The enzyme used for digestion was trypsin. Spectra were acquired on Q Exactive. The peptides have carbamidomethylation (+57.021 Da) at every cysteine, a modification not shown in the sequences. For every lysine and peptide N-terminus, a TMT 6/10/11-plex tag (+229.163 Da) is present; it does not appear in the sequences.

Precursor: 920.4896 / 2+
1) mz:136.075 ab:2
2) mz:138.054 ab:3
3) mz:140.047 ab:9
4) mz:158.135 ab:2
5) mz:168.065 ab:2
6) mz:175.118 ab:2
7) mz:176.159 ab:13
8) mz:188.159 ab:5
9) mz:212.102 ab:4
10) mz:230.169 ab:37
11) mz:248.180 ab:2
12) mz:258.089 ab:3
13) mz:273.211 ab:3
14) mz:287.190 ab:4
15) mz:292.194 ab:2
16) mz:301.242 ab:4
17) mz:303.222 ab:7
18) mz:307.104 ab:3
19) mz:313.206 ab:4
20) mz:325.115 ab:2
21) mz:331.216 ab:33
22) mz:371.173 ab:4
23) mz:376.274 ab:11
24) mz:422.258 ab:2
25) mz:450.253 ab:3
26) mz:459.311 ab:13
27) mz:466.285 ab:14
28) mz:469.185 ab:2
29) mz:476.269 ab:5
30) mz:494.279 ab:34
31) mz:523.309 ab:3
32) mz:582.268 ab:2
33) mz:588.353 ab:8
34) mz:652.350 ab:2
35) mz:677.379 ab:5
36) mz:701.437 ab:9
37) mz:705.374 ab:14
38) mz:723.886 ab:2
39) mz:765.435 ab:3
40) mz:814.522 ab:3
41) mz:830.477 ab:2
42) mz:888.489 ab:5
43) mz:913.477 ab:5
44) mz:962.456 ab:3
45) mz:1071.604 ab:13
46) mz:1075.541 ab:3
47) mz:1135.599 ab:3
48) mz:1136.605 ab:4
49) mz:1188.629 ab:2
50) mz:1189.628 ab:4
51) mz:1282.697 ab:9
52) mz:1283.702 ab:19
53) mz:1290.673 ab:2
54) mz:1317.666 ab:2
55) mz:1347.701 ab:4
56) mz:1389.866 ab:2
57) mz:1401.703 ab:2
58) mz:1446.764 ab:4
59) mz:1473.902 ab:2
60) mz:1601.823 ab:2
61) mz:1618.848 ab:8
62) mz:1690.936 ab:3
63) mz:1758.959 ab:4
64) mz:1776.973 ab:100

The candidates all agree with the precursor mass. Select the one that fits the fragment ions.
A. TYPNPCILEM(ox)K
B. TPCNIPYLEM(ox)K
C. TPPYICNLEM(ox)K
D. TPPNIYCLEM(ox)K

A, which is TYPNPCILEM(ox)K.

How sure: confident, 99%
Peak assignments:
136.075,Imm-Y
230.169,intact tag
303.222,a1
331.216,b1
371.173,internal PCI
376.274,y1
459.311,y2-CH4SO
466.285,a2
469.185,internal PNPC
476.269,b2-H2O
494.279,b2
523.309,y2
582.268,internal PNPCI
588.353,y3-CH4SO
652.350,y3
677.379,a4
701.437,y4-CH4SO
705.374,b4
765.435,y4
814.522,y5-CH4SO
888.489,precursor-CH4SO²⁺
962.456,b6
1071.604,y7-CH4SO
1075.541,b7
1135.599,y7
1136.605,y7 13C
1188.629,b8
1282.697,y9-CH4SO
1317.666,b9